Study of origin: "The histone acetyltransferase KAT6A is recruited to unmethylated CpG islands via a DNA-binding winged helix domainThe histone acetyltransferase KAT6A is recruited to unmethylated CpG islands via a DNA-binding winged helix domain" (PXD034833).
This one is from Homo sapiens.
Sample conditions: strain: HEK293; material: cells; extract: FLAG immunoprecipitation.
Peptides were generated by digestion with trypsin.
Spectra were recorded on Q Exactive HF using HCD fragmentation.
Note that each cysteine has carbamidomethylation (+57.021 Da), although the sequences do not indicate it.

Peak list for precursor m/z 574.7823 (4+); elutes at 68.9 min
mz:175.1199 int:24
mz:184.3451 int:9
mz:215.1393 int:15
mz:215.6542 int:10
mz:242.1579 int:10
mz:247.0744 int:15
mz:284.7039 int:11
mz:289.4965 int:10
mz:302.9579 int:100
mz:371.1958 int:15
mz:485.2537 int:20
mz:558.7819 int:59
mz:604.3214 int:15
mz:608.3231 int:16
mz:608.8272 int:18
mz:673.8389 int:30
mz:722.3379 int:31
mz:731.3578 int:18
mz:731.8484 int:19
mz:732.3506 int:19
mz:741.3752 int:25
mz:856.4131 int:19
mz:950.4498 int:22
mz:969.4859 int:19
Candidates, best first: {"KYDVDTLDMVFLDHWKDR": "very strong, 99%"}
Calculated monoisotopic mass: 2295.0994 Da; Precursor error: +0.3 ppm; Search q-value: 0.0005; Residues whose order the peaks leave open: K1-T6, W15-D17
Labelled peaks: 175.1199 is y1, 215.1393 is int(TL), 247.0744 is int(DM), 371.1958 is y5^2, 485.2537 is y7^2, 558.7819 is y8^2, 604.3214 is y4, 608.3231 is y9^2, 608.8272 is y9^2+i, 673.8389 is y10^2, 722.3379 is b6, 731.3578 is y11^2, 741.3752 is y5, 856.4131 is y6, 950.4498 is b8, 969.4859 is y7